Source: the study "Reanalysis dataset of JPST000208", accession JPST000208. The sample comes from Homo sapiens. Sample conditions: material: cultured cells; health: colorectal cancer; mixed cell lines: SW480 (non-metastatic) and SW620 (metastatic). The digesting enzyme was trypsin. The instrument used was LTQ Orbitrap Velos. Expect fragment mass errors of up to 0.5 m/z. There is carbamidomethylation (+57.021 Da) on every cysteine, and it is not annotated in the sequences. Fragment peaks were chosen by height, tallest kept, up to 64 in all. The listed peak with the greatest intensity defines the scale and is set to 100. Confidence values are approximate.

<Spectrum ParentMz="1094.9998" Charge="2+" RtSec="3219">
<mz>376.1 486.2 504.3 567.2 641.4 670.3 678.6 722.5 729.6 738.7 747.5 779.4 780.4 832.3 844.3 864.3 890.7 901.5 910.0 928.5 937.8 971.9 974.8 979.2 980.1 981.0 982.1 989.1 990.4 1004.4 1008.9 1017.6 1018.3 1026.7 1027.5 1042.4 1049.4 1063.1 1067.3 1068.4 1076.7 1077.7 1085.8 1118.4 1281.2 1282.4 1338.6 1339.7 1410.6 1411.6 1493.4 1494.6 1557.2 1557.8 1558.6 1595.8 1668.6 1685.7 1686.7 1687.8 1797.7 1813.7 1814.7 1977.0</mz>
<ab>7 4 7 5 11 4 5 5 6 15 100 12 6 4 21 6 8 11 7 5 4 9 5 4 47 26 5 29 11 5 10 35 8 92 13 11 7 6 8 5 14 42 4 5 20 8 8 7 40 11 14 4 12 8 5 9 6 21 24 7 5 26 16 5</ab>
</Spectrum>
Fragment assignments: y3 +YGH 376.1, y4 +K 504.3, y11 1493.4, y11^2 747.5, y14^2 +PLD 910.0, y15^2 +C 990.4, b10 1281.2, b10^2 641.4, b11 +E 1410.6, b13 +FQ 1685.7, b14 +K 1813.7, b15 +Y 1977.0, b15^2 989.1, b16^2 +G 1017.6, y4-18 486.2, b13-17 1668.6, a9 1067.3, y6 or b12^2 779.4, parent-18^2 1085.8, b10 iso1 1282.4, b11 iso1 1411.6, y11 iso1 1494.6, b13 iso1 1686.7, b14 iso1 1814.7
Possible sequences:
1. (-17.03)-QVCPLDNREWEFQKYGH, probability 0.99
PTMs: cyclisation to pyroglutamate on the N-terminus
Bond coverage: 9 of 16
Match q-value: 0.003
Protein: E3 ubiquitin-protein ligase RBX1 (RBX1, P62877)
Protein positions: 92-108
Organism: Homo sapiens